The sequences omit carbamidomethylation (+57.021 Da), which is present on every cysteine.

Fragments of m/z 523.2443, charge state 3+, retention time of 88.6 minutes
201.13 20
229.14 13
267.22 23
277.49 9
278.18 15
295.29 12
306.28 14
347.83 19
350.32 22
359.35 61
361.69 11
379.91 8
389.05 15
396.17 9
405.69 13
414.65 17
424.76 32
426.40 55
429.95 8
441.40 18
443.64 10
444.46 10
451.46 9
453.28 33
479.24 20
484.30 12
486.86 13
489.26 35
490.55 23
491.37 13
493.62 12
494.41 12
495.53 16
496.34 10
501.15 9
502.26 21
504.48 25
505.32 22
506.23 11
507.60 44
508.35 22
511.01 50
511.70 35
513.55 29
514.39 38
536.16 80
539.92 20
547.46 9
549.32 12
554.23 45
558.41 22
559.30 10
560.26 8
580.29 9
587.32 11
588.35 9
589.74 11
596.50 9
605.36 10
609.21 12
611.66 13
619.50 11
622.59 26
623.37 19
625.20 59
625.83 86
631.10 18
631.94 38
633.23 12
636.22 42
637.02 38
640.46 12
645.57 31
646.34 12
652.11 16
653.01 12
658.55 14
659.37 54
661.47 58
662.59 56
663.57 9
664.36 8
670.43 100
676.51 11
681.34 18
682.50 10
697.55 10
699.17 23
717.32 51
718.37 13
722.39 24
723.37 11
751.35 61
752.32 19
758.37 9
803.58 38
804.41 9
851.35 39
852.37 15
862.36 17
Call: DIVHSGLEYTM[+15.9949]MR 0.90; else DIVHSGLEYTMM[+15.9949]R 0.10
Localization is not certain.
Mods: oxidation on M11
Monoisotopic mass: 1566.7170 Da
Error: -3.8 ppm
Observed mass: 1566.711 Da
Stretches of unproven order: D1-I2, V3-G6
Peaks accounted for for the leading candidate: 306.28 y2+ | 453.28 y3+ | 554.23 y4+ | 717.32 y5+ | 359.35 y5++ | 670.43 y11++ | 229.14 b2+ | 609.21 b6+ | 722.39 b7+ | 361.69 b7++ | 851.35 b8+ | 426.40 b8++ | 507.60 b9++ | 558.41 b10++ | 631.94 b11++ | 697.55 b12++ | 201.13 a2+ | 718.37 y5+ M+1 | 723.37 b7+ M+1 | 852.37 b8+ M+1

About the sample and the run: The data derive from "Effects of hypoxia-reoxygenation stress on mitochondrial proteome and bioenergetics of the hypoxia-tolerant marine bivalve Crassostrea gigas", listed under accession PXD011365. The sample was sourced from Magallana gigas. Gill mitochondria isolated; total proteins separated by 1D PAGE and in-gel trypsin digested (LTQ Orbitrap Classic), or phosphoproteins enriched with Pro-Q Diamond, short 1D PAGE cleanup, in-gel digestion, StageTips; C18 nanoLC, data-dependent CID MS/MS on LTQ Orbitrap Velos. Sample details: material: gill mitochondria; extract: phosphoprotein-enriched mitochondrial proteins. Cleavage enzyme: trypsin. Method used for fragmentation: CID. MS2 resolution: low (0.5 m/z tolerance).